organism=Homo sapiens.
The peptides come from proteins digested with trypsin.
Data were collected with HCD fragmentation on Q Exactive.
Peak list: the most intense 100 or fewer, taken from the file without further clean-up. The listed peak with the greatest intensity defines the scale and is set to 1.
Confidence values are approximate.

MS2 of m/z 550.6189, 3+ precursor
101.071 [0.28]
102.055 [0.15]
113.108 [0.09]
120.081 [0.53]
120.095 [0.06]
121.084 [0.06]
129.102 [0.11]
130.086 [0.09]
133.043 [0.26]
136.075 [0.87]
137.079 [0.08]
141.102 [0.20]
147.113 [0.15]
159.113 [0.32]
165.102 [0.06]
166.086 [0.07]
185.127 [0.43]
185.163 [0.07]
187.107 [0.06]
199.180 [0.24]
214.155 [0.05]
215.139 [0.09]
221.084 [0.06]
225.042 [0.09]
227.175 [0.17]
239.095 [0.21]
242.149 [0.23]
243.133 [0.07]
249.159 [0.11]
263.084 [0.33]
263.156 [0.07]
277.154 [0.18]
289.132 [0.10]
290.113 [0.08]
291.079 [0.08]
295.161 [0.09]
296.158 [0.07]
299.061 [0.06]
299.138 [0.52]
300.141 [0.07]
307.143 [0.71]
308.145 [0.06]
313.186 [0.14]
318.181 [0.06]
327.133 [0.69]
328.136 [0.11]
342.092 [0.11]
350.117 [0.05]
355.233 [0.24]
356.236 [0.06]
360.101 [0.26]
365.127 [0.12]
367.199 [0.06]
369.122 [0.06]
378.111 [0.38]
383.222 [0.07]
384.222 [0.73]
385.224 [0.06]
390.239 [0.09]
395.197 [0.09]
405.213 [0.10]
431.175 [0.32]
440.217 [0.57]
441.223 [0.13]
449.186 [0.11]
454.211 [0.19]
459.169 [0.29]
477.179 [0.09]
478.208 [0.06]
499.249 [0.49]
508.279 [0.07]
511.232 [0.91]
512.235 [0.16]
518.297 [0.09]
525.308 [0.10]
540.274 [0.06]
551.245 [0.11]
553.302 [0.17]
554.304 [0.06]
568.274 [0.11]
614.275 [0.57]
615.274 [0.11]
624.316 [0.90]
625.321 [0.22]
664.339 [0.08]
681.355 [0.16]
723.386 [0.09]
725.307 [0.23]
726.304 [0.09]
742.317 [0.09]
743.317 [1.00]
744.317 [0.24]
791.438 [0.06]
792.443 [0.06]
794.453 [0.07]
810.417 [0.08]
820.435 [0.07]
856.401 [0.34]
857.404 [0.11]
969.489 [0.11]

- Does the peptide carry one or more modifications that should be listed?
  Yes. To report: a heavy SILAC label on R13.

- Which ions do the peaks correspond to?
    743.317 y6
  136.075 imm Y
  384.222 y3
  327.133 b2
  614.275 y5
  440.217 b3
  299.138 a2
  499.249 y4
  185.127 y1
  856.401 y7
  101.071 imm Q
  360.101 int. EDD
  355.233 int. LIQ
  744.317 y6 M+1
  725.307 y6-H2O
  553.302 b4
  681.355 b5
  102.055 imm E
  313.186 y2
  441.223 b3 M+1
  342.092 int. EDD-H2O
  328.136 b2 M+1
  615.274 y5 M+1
  857.404 y7 M+1
  969.489 y8
  525.308 a4
  726.304 y6-H2O M+1
  390.239 int. YLI
  518.297 int. YLIQ
  137.079 imm Y M+1
  664.339 b5-NH3
  300.141 a2 M+1
  296.158 y2-NH3
  367.199 y3-NH3
  554.304 b4 M+1
  540.274 y9-H2O(2+)
  356.236 int. LIQ M+1
  385.224 y3 M+1

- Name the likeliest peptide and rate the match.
  YYLIQLLEDDAQR[+10.0083] 0.99